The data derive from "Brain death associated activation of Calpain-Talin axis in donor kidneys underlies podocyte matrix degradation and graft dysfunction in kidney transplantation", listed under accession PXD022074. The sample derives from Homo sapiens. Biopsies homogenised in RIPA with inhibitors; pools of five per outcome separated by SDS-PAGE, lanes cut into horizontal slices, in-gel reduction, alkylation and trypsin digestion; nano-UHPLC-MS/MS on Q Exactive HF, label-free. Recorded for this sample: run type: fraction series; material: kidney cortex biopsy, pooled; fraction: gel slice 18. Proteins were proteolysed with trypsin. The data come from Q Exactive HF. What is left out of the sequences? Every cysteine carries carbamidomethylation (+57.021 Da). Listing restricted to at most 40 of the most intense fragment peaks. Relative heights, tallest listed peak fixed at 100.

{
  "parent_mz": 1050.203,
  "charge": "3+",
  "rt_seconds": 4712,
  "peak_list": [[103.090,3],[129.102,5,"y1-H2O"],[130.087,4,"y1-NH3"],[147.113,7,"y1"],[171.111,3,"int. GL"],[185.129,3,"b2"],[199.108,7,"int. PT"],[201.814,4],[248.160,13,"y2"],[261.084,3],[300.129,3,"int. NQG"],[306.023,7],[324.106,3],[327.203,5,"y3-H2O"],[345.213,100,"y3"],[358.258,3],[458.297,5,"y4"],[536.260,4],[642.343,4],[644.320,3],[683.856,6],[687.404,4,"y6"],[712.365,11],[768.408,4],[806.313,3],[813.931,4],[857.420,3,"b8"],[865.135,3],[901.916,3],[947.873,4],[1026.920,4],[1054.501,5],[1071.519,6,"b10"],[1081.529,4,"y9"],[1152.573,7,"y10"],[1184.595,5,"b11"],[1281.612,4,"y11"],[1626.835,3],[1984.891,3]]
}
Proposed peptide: LAINQGMEVDLVTGLAIEEACYAQTIPTK (90%)
Modifications: only the fixed ones
Theoretical neutral mass: 3147.5832 Da
Cleavages seen: 12 of 28
From protein: Methylglutaconyl-CoA hydratase, mitochondrial (AUH, Q13825)
Residues: 291-319
Protein's organism: Homo sapiens
Neutral mass: 3147.587 Da